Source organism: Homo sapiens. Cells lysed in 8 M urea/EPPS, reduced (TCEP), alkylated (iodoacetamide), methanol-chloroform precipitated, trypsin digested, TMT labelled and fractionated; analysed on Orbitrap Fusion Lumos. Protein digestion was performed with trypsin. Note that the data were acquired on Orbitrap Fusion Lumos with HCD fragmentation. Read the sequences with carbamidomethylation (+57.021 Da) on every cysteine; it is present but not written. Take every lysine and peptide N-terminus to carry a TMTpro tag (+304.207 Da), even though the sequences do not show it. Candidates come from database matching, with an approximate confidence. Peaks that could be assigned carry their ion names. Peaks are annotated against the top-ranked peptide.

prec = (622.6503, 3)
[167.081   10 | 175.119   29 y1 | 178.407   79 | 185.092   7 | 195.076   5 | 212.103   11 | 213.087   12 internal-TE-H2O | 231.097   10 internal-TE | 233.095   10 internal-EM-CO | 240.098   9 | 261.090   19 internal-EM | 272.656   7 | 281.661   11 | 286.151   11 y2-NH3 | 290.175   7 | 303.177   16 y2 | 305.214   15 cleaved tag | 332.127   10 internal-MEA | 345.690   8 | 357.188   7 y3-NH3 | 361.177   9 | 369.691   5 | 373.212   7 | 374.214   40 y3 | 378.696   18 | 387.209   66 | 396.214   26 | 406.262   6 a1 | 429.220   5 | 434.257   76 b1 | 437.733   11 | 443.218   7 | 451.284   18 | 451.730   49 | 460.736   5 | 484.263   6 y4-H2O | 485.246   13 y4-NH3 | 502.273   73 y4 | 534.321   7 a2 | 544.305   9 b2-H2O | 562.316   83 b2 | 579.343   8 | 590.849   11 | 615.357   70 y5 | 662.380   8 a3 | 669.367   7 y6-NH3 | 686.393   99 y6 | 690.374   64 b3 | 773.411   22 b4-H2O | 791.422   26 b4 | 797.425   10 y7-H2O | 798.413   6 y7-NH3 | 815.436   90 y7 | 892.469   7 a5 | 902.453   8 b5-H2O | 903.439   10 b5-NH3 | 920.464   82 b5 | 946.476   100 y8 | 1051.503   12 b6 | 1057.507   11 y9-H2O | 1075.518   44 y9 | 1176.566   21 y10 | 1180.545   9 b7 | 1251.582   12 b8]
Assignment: EQQTEMEAIQAQR [confident]
Formula: C70[13C]7H129N21[15N]2O28S | Explained intensity: 75% | Species: Homo sapiens | Precursor neutral mass: 1864.929 Da